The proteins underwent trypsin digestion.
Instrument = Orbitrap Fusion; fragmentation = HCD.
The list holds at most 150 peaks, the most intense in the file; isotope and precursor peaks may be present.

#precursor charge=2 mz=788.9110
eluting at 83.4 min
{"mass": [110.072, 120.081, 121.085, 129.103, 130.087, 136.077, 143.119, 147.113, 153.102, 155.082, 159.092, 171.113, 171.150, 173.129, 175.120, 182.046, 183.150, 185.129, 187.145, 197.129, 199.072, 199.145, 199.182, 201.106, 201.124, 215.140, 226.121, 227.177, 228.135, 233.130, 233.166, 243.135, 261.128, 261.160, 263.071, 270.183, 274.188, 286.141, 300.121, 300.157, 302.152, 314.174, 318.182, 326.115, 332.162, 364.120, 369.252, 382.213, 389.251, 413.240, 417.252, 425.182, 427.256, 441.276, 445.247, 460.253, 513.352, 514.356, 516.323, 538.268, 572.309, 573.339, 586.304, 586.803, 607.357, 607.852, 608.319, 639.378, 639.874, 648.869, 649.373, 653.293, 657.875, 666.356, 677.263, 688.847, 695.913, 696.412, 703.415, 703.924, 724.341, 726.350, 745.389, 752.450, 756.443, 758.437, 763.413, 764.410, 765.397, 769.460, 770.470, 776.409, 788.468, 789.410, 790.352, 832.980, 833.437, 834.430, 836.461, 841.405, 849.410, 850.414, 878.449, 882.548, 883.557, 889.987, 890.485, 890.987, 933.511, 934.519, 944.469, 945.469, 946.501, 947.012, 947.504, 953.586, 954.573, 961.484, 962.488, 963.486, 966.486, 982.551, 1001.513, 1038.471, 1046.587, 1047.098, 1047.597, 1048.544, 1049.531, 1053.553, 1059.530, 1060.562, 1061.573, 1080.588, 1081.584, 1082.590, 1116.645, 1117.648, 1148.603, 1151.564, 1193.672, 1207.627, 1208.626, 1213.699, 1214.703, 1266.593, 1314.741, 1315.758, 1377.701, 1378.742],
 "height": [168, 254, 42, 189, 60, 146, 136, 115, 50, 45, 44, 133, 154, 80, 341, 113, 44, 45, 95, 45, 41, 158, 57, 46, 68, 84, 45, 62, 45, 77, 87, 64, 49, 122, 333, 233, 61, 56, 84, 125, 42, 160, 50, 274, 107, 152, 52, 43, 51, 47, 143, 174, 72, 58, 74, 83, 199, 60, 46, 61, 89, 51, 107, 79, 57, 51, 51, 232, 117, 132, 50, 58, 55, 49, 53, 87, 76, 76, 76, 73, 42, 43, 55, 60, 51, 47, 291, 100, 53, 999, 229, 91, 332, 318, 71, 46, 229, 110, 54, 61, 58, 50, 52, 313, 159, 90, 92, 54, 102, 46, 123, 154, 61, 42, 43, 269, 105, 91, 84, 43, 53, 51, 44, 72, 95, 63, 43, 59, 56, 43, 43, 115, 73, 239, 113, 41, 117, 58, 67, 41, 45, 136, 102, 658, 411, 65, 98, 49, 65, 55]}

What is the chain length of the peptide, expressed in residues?
It contains 14 residues.

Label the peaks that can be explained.
175.12 y1+ +R, 274.19 y2+ +V, 460.25 y4+ +GE, 573.34 y5+ +I, 769.46 y7+ +PV, 882.55 y8+ +L, 953.59 y9+ +A, 1116.65 y10+ +Y, 1213.70 y11+ +P, 607.36 y11++, 1314.74 y12+ +T, 657.88 y12++, 263.07 b2+ +DM[+15.9949], 364.12 b3+ +T, 648.87 y12-H2O++, 199.07 b2-CH4SO+, 300.12 b3-CH4SO+, 677.26 b6-H2O+, 270.18 internal VIG, 286.14 internal GEV, 300.16 internal IGE, 332.16 internal PYA, 445.25 internal PYAL, 136.08 immonium Y, 649.37 y12-H2O++ isotope, 770.47 y7+ isotope, 883.56 y8+ isotope, 1117.65 y10+ isotope, 1214.70 y11+ isotope

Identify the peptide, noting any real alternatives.
DM[+15.9949]TPYALPVIGEVR
Chance of being right: 0.99